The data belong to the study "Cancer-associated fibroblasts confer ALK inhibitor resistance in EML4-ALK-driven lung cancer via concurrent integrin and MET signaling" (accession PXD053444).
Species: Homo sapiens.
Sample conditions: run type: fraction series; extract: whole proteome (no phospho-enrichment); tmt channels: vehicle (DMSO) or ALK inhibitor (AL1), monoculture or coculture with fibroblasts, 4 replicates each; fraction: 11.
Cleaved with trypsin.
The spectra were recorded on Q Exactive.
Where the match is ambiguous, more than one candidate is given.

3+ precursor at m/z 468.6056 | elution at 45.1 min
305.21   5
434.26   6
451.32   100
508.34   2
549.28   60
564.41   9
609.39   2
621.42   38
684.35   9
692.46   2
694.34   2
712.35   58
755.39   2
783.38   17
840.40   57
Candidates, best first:
1. [TMTpro]-EDYAGLK[TMTpro] (99%)
Mods: a TMTpro tag on the N-terminus and a TMTpro tag on K7 | Chemical formula: C51[13C]14H104N10[15N]4O19 | Theoretical neutral mass: 1402.7953 Da | Matched intensity: 99% | Bonds covered: 6 of 6 | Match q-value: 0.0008 | Protein: Glutathione S-transferase omega-1 (GSTO1, P78417) | Order taken from the database: none
What each peak is: 305.21 tag ion, 434.26 b1, 451.32 y1, 549.28 b2, 564.41 y2, 621.42 y3, 684.35 a3, 692.46 y4, 694.34 b3-18, 712.35 b3, 755.39 a4, 783.38 b4, 840.40 b5